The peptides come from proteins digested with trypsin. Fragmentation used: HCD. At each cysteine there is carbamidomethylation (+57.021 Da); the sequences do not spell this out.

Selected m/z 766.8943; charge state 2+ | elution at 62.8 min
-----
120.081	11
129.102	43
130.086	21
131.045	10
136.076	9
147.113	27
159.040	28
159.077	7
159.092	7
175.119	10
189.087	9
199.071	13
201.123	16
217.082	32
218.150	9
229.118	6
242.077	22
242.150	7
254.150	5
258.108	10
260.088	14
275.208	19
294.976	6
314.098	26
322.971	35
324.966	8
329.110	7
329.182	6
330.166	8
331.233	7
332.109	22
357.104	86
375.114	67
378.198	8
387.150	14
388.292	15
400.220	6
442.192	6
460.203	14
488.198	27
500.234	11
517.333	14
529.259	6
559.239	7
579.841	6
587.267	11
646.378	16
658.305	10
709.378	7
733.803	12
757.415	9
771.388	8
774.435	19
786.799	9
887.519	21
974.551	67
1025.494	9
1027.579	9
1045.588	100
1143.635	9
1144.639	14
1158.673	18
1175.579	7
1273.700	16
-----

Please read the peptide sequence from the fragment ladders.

For precursor m/z 766.8943 and charge 2+: neutral mass 1531.774 Da.

y series read C-terminus first; origin at water plus a proton (19.018):
y1 147.113: +128.095 = K
y2 275.208: +128.095 = K
y3 388.292: +113.084 = L/I
y4 517.333: +129.041 = E
y5 646.378: +129.045 = E
y6 774.435: +128.057 = Q
y7 887.519: +113.084 = L/I
y8 974.551: +87.032 = S
y9 1045.588: +71.037 = A
y10 1158.673: +113.085 = L/I
y11 1273.700: +115.027 = D
Going from the last y ion to the whole peptide (MH+): 259.08 = perhaps C(+57.02) + V, or M + Q (order unknown)

In the b series, reading runs from the N-terminus and begins at a proton (1.007):
b1 159.040: +158.033 = D with the terminal +43.01
b2 260.088: +101.048 = T
b3 375.114: +115.026 = D
b4 488.198: +113.084 = L/I
b5 559.239: +71.041 = A

The matching sequence is [+43.0058]-DTDIASLQEELKK, which has a calculated mass of 1531.773 Da. The steps do not tell L from I, so the letters chosen there are not shown by the ladders.

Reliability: confident
Explained peaks: y9 = 1045.588 | b3-H2O = 357.104 | b3 = 375.114 | y8 = 974.551 | y1-H2O = 129.102 | int. TD = 217.082 | b1 = 159.040 | b4 = 488.198 | y1 = 147.113 | b2-H2O = 242.077 | y7 = 887.519 | y1-NH3 = 130.086 | y2 = 275.208 | y6 = 774.435 | y10 = 1158.673 | y11 = 1273.700 | y5 = 646.378 | int. SL = 201.123 | y3 = 388.292 | y4 = 517.333 | a4 = 460.203 | int. QEE = 387.150 | b2 = 260.088 | int. TD-H2O = 199.071 | int. LQEE = 500.234 | int. QE = 258.108 | a1 = 131.045 | int. TD-CO = 189.087 | y6-NH3 = 757.415 | y9-H2O = 1027.579 | int. TDI = 330.166 | b5 = 559.239 | int. LQ = 242.150 | int. AS = 159.077 | y10++ = 579.841 | int. SLQ = 329.182 | int. DI = 229.118 | int. ASLQ = 400.220